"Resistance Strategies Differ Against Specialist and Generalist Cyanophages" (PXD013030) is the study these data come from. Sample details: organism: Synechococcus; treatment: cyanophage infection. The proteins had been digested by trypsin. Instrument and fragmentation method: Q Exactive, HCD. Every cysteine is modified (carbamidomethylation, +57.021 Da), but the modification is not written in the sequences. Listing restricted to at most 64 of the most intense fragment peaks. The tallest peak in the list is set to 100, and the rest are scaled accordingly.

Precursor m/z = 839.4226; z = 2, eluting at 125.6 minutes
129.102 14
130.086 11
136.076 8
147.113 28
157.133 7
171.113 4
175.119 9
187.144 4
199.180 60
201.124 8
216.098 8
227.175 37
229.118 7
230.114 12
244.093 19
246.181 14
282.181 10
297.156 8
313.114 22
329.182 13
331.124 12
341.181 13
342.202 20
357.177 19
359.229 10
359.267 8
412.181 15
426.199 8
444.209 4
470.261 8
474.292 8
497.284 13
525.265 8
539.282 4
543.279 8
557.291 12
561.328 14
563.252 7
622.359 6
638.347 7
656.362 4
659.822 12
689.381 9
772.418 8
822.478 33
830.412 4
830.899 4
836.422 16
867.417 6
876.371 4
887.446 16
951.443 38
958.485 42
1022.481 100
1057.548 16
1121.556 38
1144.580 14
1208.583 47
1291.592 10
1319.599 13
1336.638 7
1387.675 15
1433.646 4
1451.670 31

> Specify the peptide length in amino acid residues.
The peptide has 15 residues.

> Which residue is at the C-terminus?
That is lysine (K).

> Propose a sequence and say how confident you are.
ILDQSVADM[+15.9949]QSDLVK (99%)

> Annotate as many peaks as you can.
147.113 y1
246.181 y2
359.267 y3
474.292 y4
561.328 y5
689.381 y6
836.422 y7
951.443 y8
1022.481 y9
1121.556 y10
1208.583 y11
1336.638 y12
1451.670 y13
227.175 b2
342.202 b3
470.261 b4
557.291 b5
656.362 b6
129.102 y1-H2O
130.086 y1-NH3
772.418 y7-CH4SO
887.446 y8-CH4SO
958.485 y9-CH4SO
1057.548 y10-CH4SO
1144.580 y11-CH4SO
659.822 y12-H2O 2+
1387.675 y13-CH4SO
1433.646 y13-H2O
539.282 b5-H2O
638.347 b6-H2O
199.180 a2
830.412 prec-H2O 2+
171.113 internal-VA
201.124 internal-LD-CO
216.098 internal-QS
229.118 internal-LD
244.093 internal-DQ
313.114 internal-DQS-H2O
331.124 internal-DQS
357.177 internal-LDQ
444.209 internal-LDQS

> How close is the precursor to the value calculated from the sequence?
The computed m/z is 839.4218; the error is therefore +0.9 ppm.

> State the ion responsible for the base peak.
Peak at m/z 1022.481, assigned y9: the last 9 residues (ADMQSDLVK), charge 1+.